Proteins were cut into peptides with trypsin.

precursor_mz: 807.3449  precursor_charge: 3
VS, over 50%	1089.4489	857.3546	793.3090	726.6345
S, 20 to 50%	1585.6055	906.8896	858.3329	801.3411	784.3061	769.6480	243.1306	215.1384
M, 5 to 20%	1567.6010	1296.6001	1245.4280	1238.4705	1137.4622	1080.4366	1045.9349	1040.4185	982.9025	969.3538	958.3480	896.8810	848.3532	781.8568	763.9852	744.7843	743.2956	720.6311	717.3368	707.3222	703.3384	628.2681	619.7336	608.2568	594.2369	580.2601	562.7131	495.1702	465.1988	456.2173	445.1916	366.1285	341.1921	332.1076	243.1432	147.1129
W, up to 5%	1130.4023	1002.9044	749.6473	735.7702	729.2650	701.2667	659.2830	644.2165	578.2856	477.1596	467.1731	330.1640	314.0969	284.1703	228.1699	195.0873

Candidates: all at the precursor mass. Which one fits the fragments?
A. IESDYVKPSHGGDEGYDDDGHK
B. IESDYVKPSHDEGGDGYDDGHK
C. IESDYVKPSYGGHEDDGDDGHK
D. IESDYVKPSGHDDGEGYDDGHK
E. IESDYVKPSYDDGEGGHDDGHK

C, that is, IESDYVKPSYGGHEDDGDDGHK. Number of matched b and y ions: 20 for A, 20 for B, 29 for C, 20 for D and 22 for E.

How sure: 0.99
Peak annotations:
147.1129 → y1
195.0873 → GH internal
215.1384 → a2
228.1699 → VK internal
243.1306 → b2
284.1703 → y2
314.0969 → ESD-H2O internal
330.1640 → b3
332.1076 → ESD internal
341.1921 → y3
366.1285 → SDY internal
445.1916 → b4
456.2173 → y4
465.1988 → SDYV internal
495.1702 → ESDY internal
562.7131 → y10++
580.2601 → a5
608.2568 → b5
619.7336 → y12++
628.2681 → y6
701.2667 → y13++
707.3222 → b6
717.3368 → b13++
726.6345 → y20+++
735.7702 → y14-H2O++
743.2956 → y7
744.7843 → y14++
769.6480 → y21+++
781.8568 → b14++
784.3061 → y15-H2O++
793.3090 → y15++
801.3411 → prec-H2O+++
848.3532 → y16-H2O++
857.3546 → y16++
896.8810 → b16++
906.8896 → y17++
969.3538 → y9-H2O
982.9025 → b18++
1040.4185 → b19++
1045.9349 → y19++
1080.4366 → y20-H2O++
1089.4489 → y20++
1137.4622 → b21++
1238.4705 → y12
1296.6001 → b12
1567.6010 → y15-H2O
1585.6055 → y15